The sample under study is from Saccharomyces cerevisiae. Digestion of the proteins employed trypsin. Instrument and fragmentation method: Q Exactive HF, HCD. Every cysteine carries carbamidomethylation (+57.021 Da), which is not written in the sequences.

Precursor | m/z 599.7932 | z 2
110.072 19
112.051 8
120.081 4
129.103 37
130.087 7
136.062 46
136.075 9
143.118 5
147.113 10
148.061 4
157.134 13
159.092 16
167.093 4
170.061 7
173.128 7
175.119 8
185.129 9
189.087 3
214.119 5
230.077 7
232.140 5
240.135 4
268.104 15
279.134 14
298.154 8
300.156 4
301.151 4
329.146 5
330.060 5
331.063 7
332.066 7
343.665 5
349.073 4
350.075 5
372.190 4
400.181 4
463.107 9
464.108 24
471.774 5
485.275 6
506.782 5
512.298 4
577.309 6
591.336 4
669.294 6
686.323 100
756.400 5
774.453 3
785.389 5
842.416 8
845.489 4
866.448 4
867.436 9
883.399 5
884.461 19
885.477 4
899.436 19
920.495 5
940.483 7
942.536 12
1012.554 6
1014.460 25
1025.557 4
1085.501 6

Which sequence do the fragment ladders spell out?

The 2+ precursor at m/z 599.7932 corresponds to a neutral mass of 1197.572 Da.

The y ions, taken from the C-terminus, build up from water plus a proton (19.018):
y1 175.119: +156.101 = R
y2 232.140: +57.021 = G
y? 686.323: +454.183 = a stretch of undetermined residues
y? 785.389: +99.066 = V
y? 842.416: +57.027 = G
y? 899.436: +57.020 = G
y? 1014.460: +115.024 = D
y? 1085.501: +71.041 = A
From the final y ion to the full peptide (MH+): 113.08 = L/I

b series, reading in from the N-terminus, initial value a proton (1.007):
b2 185.129: +184.122 = tentatively A + L/I, order unknown
b3 300.156: +115.027 = D

These singly charged ions give only part of the sequence: LADGGV[gap 454.183]GR. L is written for L/I.

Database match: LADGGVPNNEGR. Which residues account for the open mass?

454.183: PNNE, 454.181 by calculation
Calculated mass 1197.574 Da; observed 1197.572 Da.

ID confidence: 99%
Assigned peaks: 686.32 = y6 | 1014.46 = y10 | 899.44 = y9 | 157.13 = a2 | 185.13 = b2 | 175.12 = y1 | 842.42 = y8 | 230.08 = int. DGG | 669.29 = y6-NH3 | 1085.50 = y11 | 329.15 = int. DGGV | 343.67 = y6^2 | 214.12 = int. GGV | 785.39 = y7 | 232.14 = y2 | 300.16 = b3